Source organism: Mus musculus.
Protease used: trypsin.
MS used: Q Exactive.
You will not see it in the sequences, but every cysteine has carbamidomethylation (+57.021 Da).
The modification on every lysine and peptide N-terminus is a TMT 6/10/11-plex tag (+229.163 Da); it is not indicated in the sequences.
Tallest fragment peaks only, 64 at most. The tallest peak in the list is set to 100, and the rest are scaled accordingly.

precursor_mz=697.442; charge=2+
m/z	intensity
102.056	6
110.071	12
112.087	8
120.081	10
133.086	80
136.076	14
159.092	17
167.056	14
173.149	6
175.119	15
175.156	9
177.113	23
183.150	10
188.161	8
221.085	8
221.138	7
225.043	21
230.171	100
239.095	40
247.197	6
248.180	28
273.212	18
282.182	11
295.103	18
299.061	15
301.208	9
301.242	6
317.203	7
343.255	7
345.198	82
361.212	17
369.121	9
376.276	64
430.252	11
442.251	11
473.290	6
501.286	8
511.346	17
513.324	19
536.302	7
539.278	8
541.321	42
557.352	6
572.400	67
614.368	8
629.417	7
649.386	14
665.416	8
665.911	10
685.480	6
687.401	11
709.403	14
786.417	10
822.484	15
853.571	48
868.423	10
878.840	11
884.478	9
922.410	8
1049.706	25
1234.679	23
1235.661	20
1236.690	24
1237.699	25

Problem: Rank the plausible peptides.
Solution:
1) DPVPALPVK (prob. 0.99)

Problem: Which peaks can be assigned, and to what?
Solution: 230.171 is whole tag, 282.182 is int(PAL), 317.203 is a1+, 345.198 is b1+, 376.276 is y1+, 442.251 is b2+, 513.324 is a3+, 541.321 is b3+, 572.400 is y3+, 685.480 is y4+, 709.403 is b5+, 822.484 is b6+, 853.571 is y6+, 1049.706 is y8+

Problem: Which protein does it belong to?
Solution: NADH dehydrogenase [ubiquinone] 1 alpha subcomplex assembly factor 4 (Ndufaf4, Q9D1H6), residues 74 to 82.

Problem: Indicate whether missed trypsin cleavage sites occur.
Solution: None were missed.

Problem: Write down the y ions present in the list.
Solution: y1, y3, y4, y6 and y8.